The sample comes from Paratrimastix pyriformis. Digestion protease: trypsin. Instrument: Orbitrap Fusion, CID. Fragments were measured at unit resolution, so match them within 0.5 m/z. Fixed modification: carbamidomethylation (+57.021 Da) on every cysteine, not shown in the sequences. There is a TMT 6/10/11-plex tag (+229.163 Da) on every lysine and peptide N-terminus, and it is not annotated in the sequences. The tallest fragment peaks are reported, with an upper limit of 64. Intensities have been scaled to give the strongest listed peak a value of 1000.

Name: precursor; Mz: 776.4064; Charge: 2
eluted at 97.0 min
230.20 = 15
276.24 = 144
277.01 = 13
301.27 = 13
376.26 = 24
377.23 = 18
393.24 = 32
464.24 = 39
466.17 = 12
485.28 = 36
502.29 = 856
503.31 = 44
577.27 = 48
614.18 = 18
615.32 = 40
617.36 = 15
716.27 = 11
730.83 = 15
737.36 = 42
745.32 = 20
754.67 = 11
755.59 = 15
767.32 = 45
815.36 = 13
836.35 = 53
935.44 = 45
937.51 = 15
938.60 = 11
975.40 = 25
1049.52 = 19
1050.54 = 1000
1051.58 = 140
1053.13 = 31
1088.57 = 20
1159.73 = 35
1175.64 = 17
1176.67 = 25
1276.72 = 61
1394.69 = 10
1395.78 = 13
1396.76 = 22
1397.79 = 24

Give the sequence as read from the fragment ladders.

The neutral mass of the precursor (m/z 776.4064, 2+) is 1550.798 Da.

y ions read from the C-terminal end; the starting point is water plus a proton (19.018):
y2 276.24: +257.22 = a gap that could be A + W, or C(+57.02) + P, or E + Q, or R + T
y4 502.29: +226.05 = a gap that could be E + P, or L/I + L/I
y ion 975.40: +473.11 = an unread stretch
y ion 1159.73: +184.33 = a gap that could be A + L/I, or P + S
From the last y ion to the intact peptide (MH+): 392.08 = Y with the terminal +229.16

b series, N-terminal end first, starting from the mass of a proton (1.007):
b1 393.24: +392.23 = Y with the terminal +229.16
b2 464.24: +71.00 = A
b3 577.27: +113.03 = L/I
b4 737.36: +160.09 = C(+57.02)
b5 836.35: +98.99 = V
b6 935.44: +99.09 = V
b7 1050.54: +115.10 = D
b9 1276.72: +226.18 = a gap that could be E + P, or L/I + L/I
Taking water and the last b ion from MH+ leaves 257.07 = a gap that could be A + W, or C(+57.02) + P, or E + Q, or R + T

These steps get as far as YALCVVD<226.18><257.22>, leaving the gaps open. L stands for leucine or isoleucine, which have the same mass.

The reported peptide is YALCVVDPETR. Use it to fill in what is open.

226.18: PE, 226.095 by calculation
257.22: TR, 257.149 by calculation
Whole peptide: calculated 1550.797 Da, measured 1550.798.

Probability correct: 99%
Ion assignments: y(2) +TR 276.24, y(4) +PE 502.29, y(8) 975.40, y(10) +AL 1159.73, b(1) +Y 393.24, b(2) +A 464.24, b(3) +L 577.27, b(4) +C 737.36, b(5) +V 836.35, b(6) +V 935.44, b(7) +D 1050.54, b(9) +PE 1276.72, y(4)-NH3 485.28, precursor-H2O++ 767.32, y(4) iso1 503.31, b(7) iso1 1051.58